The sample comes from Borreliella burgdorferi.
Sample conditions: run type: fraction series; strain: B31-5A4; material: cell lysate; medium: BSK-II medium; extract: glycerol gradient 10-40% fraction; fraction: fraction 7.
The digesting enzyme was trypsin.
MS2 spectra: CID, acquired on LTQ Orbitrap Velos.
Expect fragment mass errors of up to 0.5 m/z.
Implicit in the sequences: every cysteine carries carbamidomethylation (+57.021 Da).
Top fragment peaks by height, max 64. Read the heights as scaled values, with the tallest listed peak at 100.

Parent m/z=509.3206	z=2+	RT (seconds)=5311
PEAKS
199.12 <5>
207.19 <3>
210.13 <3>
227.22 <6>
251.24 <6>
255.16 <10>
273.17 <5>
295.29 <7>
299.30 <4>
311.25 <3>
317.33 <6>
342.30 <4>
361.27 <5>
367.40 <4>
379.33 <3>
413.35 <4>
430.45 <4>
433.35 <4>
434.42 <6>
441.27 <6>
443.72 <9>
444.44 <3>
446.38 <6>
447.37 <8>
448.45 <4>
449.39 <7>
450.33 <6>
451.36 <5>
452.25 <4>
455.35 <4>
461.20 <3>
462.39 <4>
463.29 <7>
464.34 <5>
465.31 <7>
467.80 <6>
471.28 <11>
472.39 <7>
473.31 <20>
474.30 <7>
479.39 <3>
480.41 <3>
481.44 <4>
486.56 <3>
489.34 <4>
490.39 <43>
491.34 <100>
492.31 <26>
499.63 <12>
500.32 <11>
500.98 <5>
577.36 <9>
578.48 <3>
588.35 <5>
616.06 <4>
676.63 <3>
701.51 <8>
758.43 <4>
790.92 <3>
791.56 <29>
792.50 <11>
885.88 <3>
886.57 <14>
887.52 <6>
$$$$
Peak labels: y3 = 317.33, y5 = 577.36, y7 = 791.56, b2 = 227.22, b3 = 342.30, b4 = 441.27, b5 = 588.35, b6 = 701.51, b7 = 758.43, b8 = 886.57, a2 = 199.12, b8 2+ or y8-H2O 2+ = 443.72, precursor-H2O 2+ = 500.32, y5 M+1 = 578.48, y7 M+1 = 792.50
Likeliest peptide: ILDVFLGKL
Estimated confidence: confident, 99%
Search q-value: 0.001; From protein: PF-32 protein (BB_I21, O50875); Neutral mass: 1016.627 Da; Order taken from the database: none